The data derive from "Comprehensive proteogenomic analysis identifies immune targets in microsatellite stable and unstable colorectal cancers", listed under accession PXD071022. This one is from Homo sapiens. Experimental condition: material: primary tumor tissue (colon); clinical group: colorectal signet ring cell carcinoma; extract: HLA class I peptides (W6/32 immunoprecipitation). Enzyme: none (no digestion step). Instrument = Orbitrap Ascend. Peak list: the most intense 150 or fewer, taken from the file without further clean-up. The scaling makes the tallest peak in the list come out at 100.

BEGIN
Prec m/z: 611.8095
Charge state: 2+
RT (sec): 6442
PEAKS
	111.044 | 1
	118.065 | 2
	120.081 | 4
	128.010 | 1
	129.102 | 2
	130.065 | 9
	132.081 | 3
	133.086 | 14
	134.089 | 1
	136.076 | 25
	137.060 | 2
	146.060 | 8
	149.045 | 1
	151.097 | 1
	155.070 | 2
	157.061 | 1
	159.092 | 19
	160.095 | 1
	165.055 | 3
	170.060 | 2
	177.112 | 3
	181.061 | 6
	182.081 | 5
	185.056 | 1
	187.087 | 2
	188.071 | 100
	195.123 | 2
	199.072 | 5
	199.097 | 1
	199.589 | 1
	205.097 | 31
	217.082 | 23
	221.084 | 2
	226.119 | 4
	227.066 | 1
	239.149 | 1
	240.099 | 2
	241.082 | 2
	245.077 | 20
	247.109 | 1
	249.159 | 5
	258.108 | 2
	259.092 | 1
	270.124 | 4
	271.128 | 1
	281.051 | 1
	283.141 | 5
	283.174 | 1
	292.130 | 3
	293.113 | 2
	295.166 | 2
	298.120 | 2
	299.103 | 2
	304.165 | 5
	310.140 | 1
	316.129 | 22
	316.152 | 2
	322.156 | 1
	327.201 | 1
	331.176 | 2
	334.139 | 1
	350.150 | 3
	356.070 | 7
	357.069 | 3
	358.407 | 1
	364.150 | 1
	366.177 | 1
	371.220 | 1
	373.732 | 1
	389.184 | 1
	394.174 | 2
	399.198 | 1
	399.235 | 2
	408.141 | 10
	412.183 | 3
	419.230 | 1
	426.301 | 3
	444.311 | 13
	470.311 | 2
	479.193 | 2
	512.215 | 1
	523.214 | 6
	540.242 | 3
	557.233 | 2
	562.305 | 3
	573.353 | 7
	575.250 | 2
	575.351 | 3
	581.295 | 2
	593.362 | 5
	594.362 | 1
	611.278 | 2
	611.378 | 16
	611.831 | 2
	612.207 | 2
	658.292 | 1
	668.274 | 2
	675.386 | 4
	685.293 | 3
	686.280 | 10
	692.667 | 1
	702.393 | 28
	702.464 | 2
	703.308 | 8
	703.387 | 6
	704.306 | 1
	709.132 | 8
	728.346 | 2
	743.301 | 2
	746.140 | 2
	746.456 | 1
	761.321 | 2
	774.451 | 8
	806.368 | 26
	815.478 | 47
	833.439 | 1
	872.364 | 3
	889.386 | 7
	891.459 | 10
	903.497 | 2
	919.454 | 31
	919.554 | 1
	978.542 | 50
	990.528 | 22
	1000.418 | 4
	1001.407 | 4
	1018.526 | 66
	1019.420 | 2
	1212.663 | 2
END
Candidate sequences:
1. DEYIERLVW | almost certain
Mass error: +1.2 ppm; Share of listed intensity explained: 49%; Cleavages seen: 7 of 8; From protein: Exocyst complex component 5 (EXOC5, O00471); Organism: Homo sapiens
Peak identities: 136.08 is imm. Y; 159.09 is imm. W; 160.10 is imm. W 13C; 187.09 is y1-H2O; 205.10 is y1; 217.08 is a2; 227.07 is b2-H2O; 245.08 is b2; 293.11 is int EY; 304.17 is y2; 399.24 is y6-H2O++; 408.14 is b3; 573.35 is y4; 702.39 is y5; 806.37 is b6; 815.48 is y6; 891.46 is a7; 919.45 is b7; 978.54 is y7; 990.53 is a8; 1018.53 is b8
Another precursor seems to contribute: QEGPQYWEW (2+, m/z 611.76): 258.11 is b2; 334.14 is y2; 412.18 is b4; 540.24 is b5; 703.31 is b6; 889.39 is b7